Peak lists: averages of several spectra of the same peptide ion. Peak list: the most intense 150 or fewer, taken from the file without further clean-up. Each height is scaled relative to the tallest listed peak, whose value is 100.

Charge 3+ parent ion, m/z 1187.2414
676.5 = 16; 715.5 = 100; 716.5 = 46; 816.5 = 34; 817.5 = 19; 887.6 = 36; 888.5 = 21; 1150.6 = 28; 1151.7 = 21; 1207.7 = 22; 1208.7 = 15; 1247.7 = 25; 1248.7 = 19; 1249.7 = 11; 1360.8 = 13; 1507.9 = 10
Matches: {"HTAPGVLSMANAGPNTNGSQFFIC(cam)TVATPWLDGK": "90%"}
Modified residues: carbamidomethylation on C24
Chemical formula: C157H239N43O48S2
Explained intensity: 93%
Bonds covered: 9 of 33
Residues the ladder does not order: H1-L7, S8-A12, P14-F21, C24-V26, P29-K34
Fragment ions: 676.5 (b7+); 715.5 (y6+); 716.5 (y6+ M+1); 816.5 (y7+); 887.6 (y8+); 888.5 (y8+ M+1); 1150.6 (b12+); 1151.7 (b12+ M+1); 1207.7 (b13+); 1208.7 (b13+ M+1); 1247.7 (y11+); 1248.7 (y11+ M+1); 1360.8 (y12+); 1507.9 (y13+)

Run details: Derived from Zea mays. The fragments were produced by HCD. The fragment scans are low resolution (about ±0.5 m/z).